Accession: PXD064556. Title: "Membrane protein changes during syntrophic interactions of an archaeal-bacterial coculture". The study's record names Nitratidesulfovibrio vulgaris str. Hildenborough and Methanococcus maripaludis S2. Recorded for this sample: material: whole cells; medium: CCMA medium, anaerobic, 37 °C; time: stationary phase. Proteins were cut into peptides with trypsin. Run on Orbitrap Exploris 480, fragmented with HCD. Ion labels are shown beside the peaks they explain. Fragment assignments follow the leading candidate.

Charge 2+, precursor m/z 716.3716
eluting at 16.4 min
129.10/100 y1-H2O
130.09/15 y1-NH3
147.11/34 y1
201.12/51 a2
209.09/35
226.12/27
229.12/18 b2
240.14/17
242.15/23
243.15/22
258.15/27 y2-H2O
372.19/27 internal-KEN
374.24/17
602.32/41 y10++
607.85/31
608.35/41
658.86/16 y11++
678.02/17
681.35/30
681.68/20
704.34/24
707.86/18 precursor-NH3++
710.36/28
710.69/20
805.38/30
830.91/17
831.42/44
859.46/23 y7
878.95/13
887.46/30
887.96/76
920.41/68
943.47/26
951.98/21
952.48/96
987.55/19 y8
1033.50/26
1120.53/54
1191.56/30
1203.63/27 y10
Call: DISEKENLNLEK (confidence 90%)
PTMs: none | Molecular formula: C60H102N16O24 | Precursor mass error: +2.3 ppm | Bonds covered: 5 of 11 | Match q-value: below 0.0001 | Taxon: Methanococcus maripaludis | Precursor neutral mass: 1430.729 Da | Stretches of unproven order: S3-E4, E6-E11